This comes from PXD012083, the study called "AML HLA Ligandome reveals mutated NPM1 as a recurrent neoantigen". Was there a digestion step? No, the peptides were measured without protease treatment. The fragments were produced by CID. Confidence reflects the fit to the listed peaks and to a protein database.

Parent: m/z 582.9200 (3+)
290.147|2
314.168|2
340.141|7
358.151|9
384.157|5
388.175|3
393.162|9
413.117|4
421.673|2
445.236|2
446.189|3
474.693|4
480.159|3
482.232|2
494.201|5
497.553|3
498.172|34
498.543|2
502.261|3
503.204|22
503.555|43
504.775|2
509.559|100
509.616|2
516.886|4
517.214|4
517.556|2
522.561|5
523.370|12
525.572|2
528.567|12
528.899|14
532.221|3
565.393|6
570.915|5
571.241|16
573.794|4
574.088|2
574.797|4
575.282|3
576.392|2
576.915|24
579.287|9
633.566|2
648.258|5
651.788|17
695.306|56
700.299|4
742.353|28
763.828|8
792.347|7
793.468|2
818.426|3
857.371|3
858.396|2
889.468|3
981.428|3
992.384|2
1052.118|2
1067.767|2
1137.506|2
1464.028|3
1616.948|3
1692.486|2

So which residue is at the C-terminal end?
Y (tyrosine).

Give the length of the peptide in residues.
Peptide length = 15 residues.

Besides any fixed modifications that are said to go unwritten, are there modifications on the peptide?
Modifications to report: none.

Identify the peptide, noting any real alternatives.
{"YGHSSSRDDYPSRGY": "99%"}

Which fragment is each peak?
290.147: y5²⁺, 340.141: b3-H2O, 358.151: b3, 388.175: b7²⁺, 482.232: y4, 494.201: b9-H2O²⁺, 503.204: b9²⁺, 509.559: y13³⁺, 528.567: y14³⁺, 528.899: y14³⁺ M+1, 532.221: b5, 576.915: parent-H2O³⁺, 579.287: y5, 651.788: y11²⁺, 695.306: y12²⁺, 742.353: y6, 763.828: y13²⁺, 792.347: y14²⁺, 857.371: y7